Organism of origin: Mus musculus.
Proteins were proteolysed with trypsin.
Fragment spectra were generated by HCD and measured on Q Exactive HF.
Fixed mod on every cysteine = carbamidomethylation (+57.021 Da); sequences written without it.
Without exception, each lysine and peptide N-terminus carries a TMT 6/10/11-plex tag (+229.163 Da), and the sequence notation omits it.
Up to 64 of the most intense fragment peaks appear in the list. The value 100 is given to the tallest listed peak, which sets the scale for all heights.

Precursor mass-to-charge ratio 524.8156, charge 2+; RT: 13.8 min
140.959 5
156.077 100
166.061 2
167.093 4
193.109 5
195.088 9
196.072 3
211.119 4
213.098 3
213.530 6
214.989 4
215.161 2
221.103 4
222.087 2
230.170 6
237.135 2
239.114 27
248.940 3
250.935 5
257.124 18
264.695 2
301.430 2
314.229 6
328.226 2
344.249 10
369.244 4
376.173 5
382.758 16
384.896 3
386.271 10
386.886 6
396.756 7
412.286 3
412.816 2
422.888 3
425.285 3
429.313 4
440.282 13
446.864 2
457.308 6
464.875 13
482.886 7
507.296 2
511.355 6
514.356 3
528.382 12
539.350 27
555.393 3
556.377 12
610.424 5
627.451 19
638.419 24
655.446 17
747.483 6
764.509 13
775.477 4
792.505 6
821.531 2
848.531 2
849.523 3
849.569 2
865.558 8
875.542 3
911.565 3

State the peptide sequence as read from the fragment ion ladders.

The neutral mass is 1047.617 Da for the 2+ precursor at m/z 524.8156.

b-ion ladder, read starting at the N-terminus, from a single proton (1.007):
b1 386.271: +385.264 = R with the terminal +229.16
b2 457.308: +71.037 = A
b3 556.377: +99.069 = V
b4 655.446: +99.069 = V
b5 792.505: +137.059 = H
Delta (MH+ - H2O - last b): 238.11 = possibly H + T

The steps fix RAVVH[238.11 Da], where a mass stands for residues that they leave open.

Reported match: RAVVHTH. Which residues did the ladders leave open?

The gap of 238.11 is TH, calculated 238.107.
Whole peptide: calculated 1047.614 Da, measured 1047.617.

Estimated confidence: 98%
Marked peaks:
y1 156.077
intact tag 230.170
internal VH 237.135
y2-18 239.114
y2 257.124
b4(2+) 328.226
y3-18 376.173
b1 386.271
b5(2+) 396.756
a2 429.313
b2-17 440.282
b2 457.308
a3 528.382
b3-17 539.350
b3 556.377
a4 627.451
b4-17 638.419
b4 655.446
a5 764.509
b5-17 775.477
b5 792.505
b6-18 875.542